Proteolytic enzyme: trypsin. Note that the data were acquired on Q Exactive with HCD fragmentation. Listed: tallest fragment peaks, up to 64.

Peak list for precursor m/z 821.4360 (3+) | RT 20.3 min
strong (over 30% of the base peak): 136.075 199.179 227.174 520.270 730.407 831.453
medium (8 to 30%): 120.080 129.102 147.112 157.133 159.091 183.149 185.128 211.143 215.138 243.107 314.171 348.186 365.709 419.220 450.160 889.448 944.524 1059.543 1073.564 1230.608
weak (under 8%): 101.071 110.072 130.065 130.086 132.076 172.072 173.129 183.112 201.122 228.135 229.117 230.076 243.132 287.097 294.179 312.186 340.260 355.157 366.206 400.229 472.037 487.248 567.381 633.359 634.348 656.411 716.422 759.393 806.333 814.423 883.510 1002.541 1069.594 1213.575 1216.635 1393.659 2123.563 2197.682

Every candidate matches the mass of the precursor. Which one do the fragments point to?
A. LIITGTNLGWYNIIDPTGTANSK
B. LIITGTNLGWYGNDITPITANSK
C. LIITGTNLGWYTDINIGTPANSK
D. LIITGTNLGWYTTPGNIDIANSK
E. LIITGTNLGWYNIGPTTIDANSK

Pick B, LIITGTNLGWYGNDITPITANSK.

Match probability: 99%
Matched peaks: y1-H2O at 129.102 | y1-NH3 at 130.086 | immonium Y at 136.075 | y1 at 147.112 | immonium W at 159.091 | internal GN at 172.072 | internal PI-CO at 183.149 | a2 at 199.179 | internal DI-CO at 201.122 | internal PI at 211.143 | internal IT at 215.138 | b2 at 227.174 | internal NL at 228.135 | internal DI at 229.117 | internal ND at 230.076 | internal GND at 287.097 | b3 at 340.260 | y3 at 348.186 | y7++ at 365.709 | y4 at 419.220 | internal YGND at 450.160 | y5 at 520.270 | y6 at 633.359 | y7 at 730.407 | y8-NH3 at 814.423 | y8 at 831.453 | b9 at 883.510 | y9 at 944.524 | b10 at 1069.594